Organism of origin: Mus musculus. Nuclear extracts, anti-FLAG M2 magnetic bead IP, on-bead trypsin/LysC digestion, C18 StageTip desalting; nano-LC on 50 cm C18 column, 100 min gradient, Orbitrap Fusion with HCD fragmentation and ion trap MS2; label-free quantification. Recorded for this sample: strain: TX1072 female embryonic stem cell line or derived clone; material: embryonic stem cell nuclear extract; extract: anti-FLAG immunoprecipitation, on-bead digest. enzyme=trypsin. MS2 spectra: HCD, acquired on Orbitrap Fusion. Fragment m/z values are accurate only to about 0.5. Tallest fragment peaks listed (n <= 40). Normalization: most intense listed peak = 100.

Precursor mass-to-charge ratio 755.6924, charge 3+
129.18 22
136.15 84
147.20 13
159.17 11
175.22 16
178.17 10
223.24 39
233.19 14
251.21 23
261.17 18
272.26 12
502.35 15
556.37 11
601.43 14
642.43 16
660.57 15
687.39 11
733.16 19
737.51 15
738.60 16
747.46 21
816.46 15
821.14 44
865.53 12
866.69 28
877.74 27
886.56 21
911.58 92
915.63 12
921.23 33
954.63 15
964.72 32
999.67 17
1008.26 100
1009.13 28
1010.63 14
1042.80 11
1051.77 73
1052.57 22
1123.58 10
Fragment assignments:
| m/z | ion |
|---|---|
| 147.20 | y1 |
| 737.51 | y6 |
| 865.53 | y7 |
| 1123.58 | y9 |
| 747.46 | y12++ |
| 821.14 | y13++ |
| 877.74 | y14++ |
| 921.23 | y15++ |
| 964.72 | y16++ |
| 1008.26 | y17++ |
| 1051.77 | y18++ |
| 251.21 | b2 |
| 129.18 | y1-H2O |
| 738.60 | y12-H2O++ |
| 233.19 | b2-H2O |
| 223.24 | a2 |
| 136.15 | Y immonium |
Putative peptide: YSSSSLFEQLEEKTKECEK
Conf.: very strong
Also possible: n/a
Chemical formula: C97H153N23O37S
Monoisotopic mass: 2264.0518 Da
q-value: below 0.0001
Protein match: Centrosomal protein of 55 kDa (Cep55, Q8BT07)
Protein positions: 95-113
Taxon: Mus musculus
Observed mass: 2264.055 Da